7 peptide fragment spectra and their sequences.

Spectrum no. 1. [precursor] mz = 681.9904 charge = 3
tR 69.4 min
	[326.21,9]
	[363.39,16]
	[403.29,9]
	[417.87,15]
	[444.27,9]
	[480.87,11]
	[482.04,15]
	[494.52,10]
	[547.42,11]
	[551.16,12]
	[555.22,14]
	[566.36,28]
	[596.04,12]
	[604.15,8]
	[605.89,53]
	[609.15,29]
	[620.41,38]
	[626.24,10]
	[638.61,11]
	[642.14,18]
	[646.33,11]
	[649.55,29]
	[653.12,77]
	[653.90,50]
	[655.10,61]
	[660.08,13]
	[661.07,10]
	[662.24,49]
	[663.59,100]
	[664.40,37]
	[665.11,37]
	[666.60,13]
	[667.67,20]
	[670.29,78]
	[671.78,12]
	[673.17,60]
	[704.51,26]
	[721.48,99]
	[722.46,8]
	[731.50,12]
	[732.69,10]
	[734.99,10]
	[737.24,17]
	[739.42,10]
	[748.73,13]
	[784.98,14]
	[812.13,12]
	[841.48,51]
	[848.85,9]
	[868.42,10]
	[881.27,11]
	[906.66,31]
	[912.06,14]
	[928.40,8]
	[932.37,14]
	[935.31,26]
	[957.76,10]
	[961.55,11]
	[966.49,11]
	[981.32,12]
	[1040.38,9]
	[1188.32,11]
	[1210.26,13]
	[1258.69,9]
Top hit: M[Oxidation]SLIM[Oxidation]SWVETITQEMGR, probability 90%
Molecular formula: C86H142N22O29S3; Calculated monoisotopic mass: 2042.9475 Da; Mass error: +0.9 ppm; Observed mass: 2042.949 Da
Fragment assignments:
	[326.21,9] ?
	[363.39,16] y3
	[403.29,9] ?
	[417.87,15] y7(2+)
	[444.27,9] ?
	[480.87,11] ?
	[482.04,15] b8-H2O(2+)
	[494.52,10] ?
	[547.42,11] ?
	[551.16,12] ?
	[555.22,14] b9(2+)
	[566.36,28] ?
	[596.04,12] ?
	[604.15,8] ?
	[605.89,53] b10(2+)
	[609.15,29] ?
	[620.41,38] y5
	[626.24,10] ?
	[638.61,11] ?
	[642.14,18] ?
	[646.33,11] ?
	[649.55,29] ?
	[653.12,77] ?
	[653.90,50] ?
	[655.10,61] ?
	[660.08,13] ?
	[661.07,10] ?
	[662.24,49] b11(2+)
	[663.59,100] ?
	[664.40,37] ?
	[665.11,37] ?
	[666.60,13] ?
	[667.67,20] ?
	[670.29,78] ?
	[671.78,12] ?
	[673.17,60] ?
	[704.51,26] ?
	[721.48,99] y6
	[722.46,8] y6 iso1
	[731.50,12] ?
	[732.69,10] ?
	[734.99,10] ?
	[737.24,17] ?
	[739.42,10] ?
	[748.73,13] ?
	[784.98,14] ?
	[812.13,12] ?
	[841.48,51] b14(2+)
	[848.85,9] ?
	[868.42,10] ?
	[881.27,11] ?
	[906.66,31] ?
	[912.06,14] ?
	[928.40,8] ?
	[932.37,14] ?
	[935.31,26] ?
	[957.76,10] ?
	[961.55,11] ?
	[966.49,11] ?
	[981.32,12] ?
	[1040.38,9] ?
	[1188.32,11] ?
	[1210.26,13] ?
	[1258.69,9] ?

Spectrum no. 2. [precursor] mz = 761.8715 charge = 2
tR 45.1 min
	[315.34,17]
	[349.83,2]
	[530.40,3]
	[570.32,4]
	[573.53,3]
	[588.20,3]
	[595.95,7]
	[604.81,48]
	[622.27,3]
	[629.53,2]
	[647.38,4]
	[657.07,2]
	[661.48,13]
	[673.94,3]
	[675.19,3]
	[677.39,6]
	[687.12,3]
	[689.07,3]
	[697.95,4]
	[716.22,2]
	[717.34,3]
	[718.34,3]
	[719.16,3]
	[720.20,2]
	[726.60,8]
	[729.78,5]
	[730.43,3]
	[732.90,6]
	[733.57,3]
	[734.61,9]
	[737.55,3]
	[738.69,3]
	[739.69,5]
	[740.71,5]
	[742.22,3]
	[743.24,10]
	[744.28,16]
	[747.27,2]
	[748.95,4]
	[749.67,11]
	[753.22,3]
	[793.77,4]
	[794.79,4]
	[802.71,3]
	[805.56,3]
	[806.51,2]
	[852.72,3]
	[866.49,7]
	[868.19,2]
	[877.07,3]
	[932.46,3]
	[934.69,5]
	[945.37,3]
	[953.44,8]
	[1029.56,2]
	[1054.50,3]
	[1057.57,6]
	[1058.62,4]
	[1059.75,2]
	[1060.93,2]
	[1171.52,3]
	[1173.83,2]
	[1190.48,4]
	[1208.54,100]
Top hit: NSLPGTSPSWMAFK, probability 90%
Molecular formula: C69H103N17O20S; Calculated monoisotopic mass: 1521.7286 Da; Mass error: -0.1 ppm; Observed mass: 1521.728 Da
Fragment assignments:
	[315.34,17] b3
	[349.83,2] ?
	[530.40,3] ?
	[570.32,4] b6
	[573.53,3] ?
	[588.20,3] ?
	[595.95,7] ?
	[604.81,48] y11(2+)
	[622.27,3] ?
	[629.53,2] ?
	[647.38,4] ?
	[657.07,2] ?
	[661.48,13] y12(2+)
	[673.94,3] ?
	[675.19,3] ?
	[677.39,6] ?
	[687.12,3] ?
	[689.07,3] ?
	[697.95,4] ?
	[716.22,2] ?
	[717.34,3] ?
	[718.34,3] ?
	[719.16,3] ?
	[720.20,2] ?
	[726.60,8] ?
	[729.78,5] ?
	[730.43,3] ?
	[732.90,6] ?
	[733.57,3] ?
	[734.61,9] ?
	[737.55,3] ?
	[738.69,3] ?
	[739.69,5] ?
	[740.71,5] ?
	[742.22,3] ?
	[743.24,10] ?
	[744.28,16] ?
	[747.27,2] ?
	[748.95,4] ?
	[749.67,11] ?
	[753.22,3] ?
	[793.77,4] ?
	[794.79,4] ?
	[802.71,3] ?
	[805.56,3] ?
	[806.51,2] ?
	[852.72,3] ?
	[866.49,7] y7
	[868.19,2] ?
	[877.07,3] ?
	[932.46,3] ?
	[934.69,5] ?
	[945.37,3] ?
	[953.44,8] y8
	[1029.56,2] ?
	[1054.50,3] y9
	[1057.57,6] ?
	[1058.62,4] ?
	[1059.75,2] ?
	[1060.93,2] ?
	[1171.52,3] ?
	[1173.83,2] ?
	[1190.48,4] ?
	[1208.54,100] y11

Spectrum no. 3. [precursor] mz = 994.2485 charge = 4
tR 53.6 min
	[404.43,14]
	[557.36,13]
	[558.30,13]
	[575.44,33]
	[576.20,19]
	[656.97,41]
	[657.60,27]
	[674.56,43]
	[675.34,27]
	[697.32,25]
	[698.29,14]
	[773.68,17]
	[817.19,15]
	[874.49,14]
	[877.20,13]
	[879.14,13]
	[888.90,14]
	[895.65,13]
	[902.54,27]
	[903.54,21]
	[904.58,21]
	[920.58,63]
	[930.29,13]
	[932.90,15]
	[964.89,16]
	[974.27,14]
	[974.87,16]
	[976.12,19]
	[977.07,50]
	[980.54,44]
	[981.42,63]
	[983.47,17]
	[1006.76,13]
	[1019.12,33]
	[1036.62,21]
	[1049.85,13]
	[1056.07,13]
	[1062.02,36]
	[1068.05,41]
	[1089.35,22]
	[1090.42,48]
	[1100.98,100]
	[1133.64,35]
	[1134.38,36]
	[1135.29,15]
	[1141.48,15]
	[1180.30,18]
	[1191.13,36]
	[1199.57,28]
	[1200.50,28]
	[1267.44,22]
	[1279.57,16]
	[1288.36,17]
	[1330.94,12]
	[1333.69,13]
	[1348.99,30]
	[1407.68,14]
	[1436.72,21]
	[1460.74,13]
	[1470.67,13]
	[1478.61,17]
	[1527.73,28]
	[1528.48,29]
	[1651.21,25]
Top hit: LKNDILPLEYPYGTASTTGGSTSTVEGSDVFVVNGQTR, probability 90%
Molecular formula: C173H273N45O62; Calculated monoisotopic mass: 3972.9593 Da; Mass error: +1.4 ppm; Observed mass: 3972.965 Da
Fragment assignments:
	[404.43,14] ?
	[557.36,13] ?
	[558.30,13] ?
	[575.44,33] y5
	[576.20,19] ?
	[656.97,41] ?
	[657.60,27] ?
	[674.56,43] y6
	[675.34,27] ?
	[697.32,25] b6
	[698.29,14] b6 iso1
	[773.68,17] ?
	[817.19,15] ?
	[874.49,14] ?
	[877.20,13] ?
	[879.14,13] ?
	[888.90,14] ?
	[895.65,13] ?
	[902.54,27] ?
	[903.54,21] ?
	[904.58,21] ?
	[920.58,63] y8
	[930.29,13] ?
	[932.90,15] ?
	[964.89,16] ?
	[974.27,14] ?
	[974.87,16] ?
	[976.12,19] ?
	[977.07,50] ?
	[980.54,44] ?
	[981.42,63] ?
	[983.47,17] ?
	[1006.76,13] ?
	[1019.12,33] ?
	[1036.62,21] b9
	[1049.85,13] y21(2+)
	[1056.07,13] ?
	[1062.02,36] ?
	[1068.05,41] ?
	[1089.35,22] ?
	[1090.42,48] b21(2+)
	[1100.98,100] ?
	[1133.64,35] ?
	[1134.38,36] y10
	[1135.29,15] y10 iso1
	[1141.48,15] ?
	[1180.30,18] ?
	[1191.13,36] ?
	[1199.57,28] b10
	[1200.50,28] ?
	[1267.44,22] ?
	[1279.57,16] b11-NH3
	[1288.36,17] ?
	[1330.94,12] ?
	[1333.69,13] ?
	[1348.99,30] b26(2+)
	[1407.68,14] y13
	[1436.72,21] ?
	[1460.74,13] y29-H2O(2+)
	[1470.67,13] ?
	[1478.61,17] b29(2+)
	[1527.73,28] b30(2+)
	[1528.48,29] ?
	[1651.21,25] b32(2+)

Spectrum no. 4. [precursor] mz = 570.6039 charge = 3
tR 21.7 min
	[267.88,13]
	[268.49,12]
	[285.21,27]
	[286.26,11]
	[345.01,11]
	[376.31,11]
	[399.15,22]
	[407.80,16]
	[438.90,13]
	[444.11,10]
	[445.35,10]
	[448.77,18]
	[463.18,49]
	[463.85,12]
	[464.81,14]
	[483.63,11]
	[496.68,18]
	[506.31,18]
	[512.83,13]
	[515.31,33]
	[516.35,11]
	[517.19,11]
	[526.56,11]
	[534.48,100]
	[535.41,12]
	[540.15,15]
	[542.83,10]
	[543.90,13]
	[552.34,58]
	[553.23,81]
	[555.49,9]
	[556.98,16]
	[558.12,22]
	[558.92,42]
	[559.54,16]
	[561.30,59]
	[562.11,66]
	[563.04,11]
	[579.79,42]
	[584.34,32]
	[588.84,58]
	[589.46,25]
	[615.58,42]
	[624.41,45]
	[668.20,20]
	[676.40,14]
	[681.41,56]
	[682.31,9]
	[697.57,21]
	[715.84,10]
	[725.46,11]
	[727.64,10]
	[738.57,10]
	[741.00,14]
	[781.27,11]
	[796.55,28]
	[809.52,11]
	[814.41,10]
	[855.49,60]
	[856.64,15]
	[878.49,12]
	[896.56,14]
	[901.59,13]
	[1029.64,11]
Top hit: TYHQNVASQFASNSR, probability 90%
Molecular formula: C72H108N24O25; Calculated monoisotopic mass: 1708.7917 Da; Mass error: -1.1 ppm; Observed mass: 1708.790 Da
Fragment assignments:
	[267.88,13] y5(2+)
	[268.49,12] ?
	[285.21,27] ?
	[286.26,11] ?
	[345.01,11] ?
	[376.31,11] y3
	[399.15,22] ?
	[407.80,16] b7(2+)
	[438.90,13] ?
	[444.11,10] ?
	[445.35,10] ?
	[448.77,18] y8(2+)
	[463.18,49] y4
	[463.85,12] ?
	[464.81,14] ?
	[483.63,11] ?
	[496.68,18] ?
	[506.31,18] ?
	[512.83,13] ?
	[515.31,33] b9(2+)
	[516.35,11] ?
	[517.19,11] ?
	[526.56,11] ?
	[534.48,100] ?
	[535.41,12] ?
	[540.15,15] ?
	[542.83,10] ?
	[543.90,13] ?
	[552.34,58] ?
	[553.23,81] ?
	[555.49,9] ?
	[556.98,16] ?
	[558.12,22] ?
	[558.92,42] ?
	[559.54,16] ?
	[561.30,59] ?
	[562.11,66] ?
	[563.04,11] ?
	[579.79,42] b10-H2O(2+)
	[584.34,32] ?
	[588.84,58] b10(2+)
	[589.46,25] ?
	[615.58,42] b11-H2O(2+)
	[624.41,45] b11(2+)
	[668.20,20] b12(2+)
	[676.40,14] ?
	[681.41,56] y6
	[682.31,9] y6 iso1
	[697.57,21] ?
	[715.84,10] ?
	[725.46,11] ?
	[727.64,10] ?
	[738.57,10] ?
	[741.00,14] ?
	[781.27,11] ?
	[796.55,28] ?
	[809.52,11] y7
	[814.41,10] b7
	[855.49,60] ?
	[856.64,15] ?
	[878.49,12] ?
	[896.56,14] y8
	[901.59,13] b8
	[1029.64,11] b9

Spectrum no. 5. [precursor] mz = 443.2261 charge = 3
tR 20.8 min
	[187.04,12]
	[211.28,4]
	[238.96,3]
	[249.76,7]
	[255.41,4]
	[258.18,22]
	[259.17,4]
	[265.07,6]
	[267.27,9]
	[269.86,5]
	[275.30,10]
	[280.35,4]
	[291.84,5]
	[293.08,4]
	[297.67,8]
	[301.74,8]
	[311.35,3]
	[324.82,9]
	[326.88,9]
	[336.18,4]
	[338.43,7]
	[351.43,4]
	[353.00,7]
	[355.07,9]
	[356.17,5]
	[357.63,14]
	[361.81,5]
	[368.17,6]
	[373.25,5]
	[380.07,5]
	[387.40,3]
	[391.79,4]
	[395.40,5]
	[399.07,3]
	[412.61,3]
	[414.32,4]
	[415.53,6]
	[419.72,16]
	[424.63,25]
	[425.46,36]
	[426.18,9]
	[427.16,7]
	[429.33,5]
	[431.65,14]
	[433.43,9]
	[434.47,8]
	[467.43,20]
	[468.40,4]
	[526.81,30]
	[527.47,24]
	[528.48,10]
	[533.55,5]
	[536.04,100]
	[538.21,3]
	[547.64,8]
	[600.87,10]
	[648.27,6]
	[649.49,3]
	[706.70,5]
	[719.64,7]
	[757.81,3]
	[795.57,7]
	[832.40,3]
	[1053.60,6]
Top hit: AWHTLADEEKK, probability 99%
Molecular formula: C59H90N16O19; Calculated monoisotopic mass: 1326.6568 Da; Mass error: -0.3 ppm; Observed mass: 1326.656 Da
Fragment assignments:
	[187.04,12] ?
	[211.28,4] ?
	[238.96,3] ?
	[249.76,7] ?
	[255.41,4] ?
	[258.18,22] b2 or y2-NH3
	[259.17,4] ?
	[265.07,6] ?
	[267.27,9] y4(2+)
	[269.86,5] ?
	[275.30,10] y2
	[280.35,4] ?
	[291.84,5] ?
	[293.08,4] ?
	[297.67,8] ?
	[301.74,8] ?
	[311.35,3] ?
	[324.82,9] y5(2+)
	[326.88,9] ?
	[336.18,4] ?
	[338.43,7] ?
	[351.43,4] ?
	[353.00,7] ?
	[355.07,9] ?
	[356.17,5] ?
	[357.63,14] y9(3+)
	[361.81,5] ?
	[368.17,6] ?
	[373.25,5] ?
	[380.07,5] ?
	[387.40,3] ?
	[391.79,4] ?
	[395.40,5] ?
	[399.07,3] ?
	[412.61,3] ?
	[414.32,4] ?
	[415.53,6] ?
	[419.72,16] y10(3+)
	[424.63,25] ?
	[425.46,36] ?
	[426.18,9] ?
	[427.16,7] ?
	[429.33,5] ?
	[431.65,14] ?
	[433.43,9] ?
	[434.47,8] ?
	[467.43,20] y8(2+)
	[468.40,4] ?
	[526.81,30] ?
	[527.47,24] b9(2+)
	[528.48,10] ?
	[533.55,5] ?
	[536.04,100] y9(2+)
	[538.21,3] ?
	[547.64,8] ?
	[600.87,10] ?
	[648.27,6] y5
	[649.49,3] ?
	[706.70,5] ?
	[719.64,7] ?
	[757.81,3] ?
	[795.57,7] b7
	[832.40,3] y7
	[1053.60,6] ?

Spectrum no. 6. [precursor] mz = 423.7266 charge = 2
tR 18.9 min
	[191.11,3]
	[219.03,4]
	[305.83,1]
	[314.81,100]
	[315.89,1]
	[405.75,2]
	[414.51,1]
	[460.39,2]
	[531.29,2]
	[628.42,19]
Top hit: AFPASTPR, probability 90%
Molecular formula: C38H59N11O11; Calculated monoisotopic mass: 845.4396 Da; Mass error: -1.1 ppm; Observed mass: 845.439 Da
Fragment assignments:
	[191.11,3] a2
	[219.03,4] b2
	[305.83,1] ?
	[314.81,100] y6(2+)
	[315.89,1] ?
	[405.75,2] ?
	[414.51,1] ?
	[460.39,2] y4
	[531.29,2] y5
	[628.42,19] y6

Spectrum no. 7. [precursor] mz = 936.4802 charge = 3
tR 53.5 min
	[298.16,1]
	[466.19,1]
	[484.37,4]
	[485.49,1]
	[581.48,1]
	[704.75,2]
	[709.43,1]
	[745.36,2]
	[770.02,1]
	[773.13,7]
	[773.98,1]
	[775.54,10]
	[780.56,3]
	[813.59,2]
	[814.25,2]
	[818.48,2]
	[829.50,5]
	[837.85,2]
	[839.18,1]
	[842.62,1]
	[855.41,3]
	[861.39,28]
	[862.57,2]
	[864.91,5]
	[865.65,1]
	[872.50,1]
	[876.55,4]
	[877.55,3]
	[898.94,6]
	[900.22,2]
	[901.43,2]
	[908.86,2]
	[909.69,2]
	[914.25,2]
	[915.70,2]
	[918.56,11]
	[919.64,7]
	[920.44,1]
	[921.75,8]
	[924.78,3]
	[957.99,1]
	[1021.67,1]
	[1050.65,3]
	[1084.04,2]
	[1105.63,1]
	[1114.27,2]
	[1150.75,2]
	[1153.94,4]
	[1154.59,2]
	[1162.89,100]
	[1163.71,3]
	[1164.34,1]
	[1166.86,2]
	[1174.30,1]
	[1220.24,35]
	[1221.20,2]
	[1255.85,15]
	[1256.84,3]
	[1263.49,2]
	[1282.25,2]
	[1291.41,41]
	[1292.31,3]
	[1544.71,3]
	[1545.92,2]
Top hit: IIAADPQGSILALPEALNSDHANEGYK, probability 99%
Molecular formula: C123H195N33O42; Calculated monoisotopic mass: 2806.4137 Da; Mass error: +1.8 ppm; Observed mass: 2806.419 Da
Fragment assignments:
	[298.16,1] ?
	[466.19,1] ?
	[484.37,4] b5
	[485.49,1] b5 iso1
	[581.48,1] ?
	[704.75,2] ?
	[709.43,1] ?
	[745.36,2] ?
	[770.02,1] ?
	[773.13,7] y14(2+)
	[773.98,1] ?
	[775.54,10] y22(3+)
	[780.56,3] ?
	[813.59,2] ?
	[814.25,2] ?
	[818.48,2] ?
	[829.50,5] y15(2+)
	[837.85,2] ?
	[839.18,1] ?
	[842.62,1] ?
	[855.41,3] ?
	[861.39,28] y25(3+)
	[862.57,2] ?
	[864.91,5] y16(2+)
	[865.65,1] ?
	[872.50,1] ?
	[876.55,4] ?
	[877.55,3] ?
	[898.94,6] y26(3+)
	[900.22,2] ?
	[901.43,2] ?
	[908.86,2] ?
	[909.69,2] ?
	[914.25,2] ?
	[915.70,2] ?
	[918.56,11] ?
	[919.64,7] ?
	[920.44,1] ?
	[921.75,8] y17(2+)
	[924.78,3] ?
	[957.99,1] ?
	[1021.67,1] ?
	[1050.65,3] ?
	[1084.04,2] ?
	[1105.63,1] ?
	[1114.27,2] ?
	[1150.75,2] b12
	[1153.94,4] ?
	[1154.59,2] ?
	[1162.89,100] y22(2+)
	[1163.71,3] ?
	[1164.34,1] ?
	[1166.86,2] ?
	[1174.30,1] ?
	[1220.24,35] y23(2+)
	[1221.20,2] ?
	[1255.85,15] y24(2+)
	[1256.84,3] ?
	[1263.49,2] ?
	[1282.25,2] ?
	[1291.41,41] y25(2+)
	[1292.31,3] ?
	[1544.71,3] y14
	[1545.92,2] ?

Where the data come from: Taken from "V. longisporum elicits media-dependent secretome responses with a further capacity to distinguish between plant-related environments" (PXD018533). The sample derives from Verticillium longisporum. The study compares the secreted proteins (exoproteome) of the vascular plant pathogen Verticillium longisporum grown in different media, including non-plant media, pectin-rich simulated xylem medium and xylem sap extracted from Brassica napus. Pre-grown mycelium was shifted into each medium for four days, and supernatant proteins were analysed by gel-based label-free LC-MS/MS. Sample details: strain: Vl43; material: culture supernatant (exoproteome); medium: simulated xylem medium; time: 4 days in test medium after 4 days pre-culture. Peptides were generated by digestion with trypsin. Run on LTQ Orbitrap Velos, fragmented with CID. Expect fragment mass errors of up to 0.5 m/z.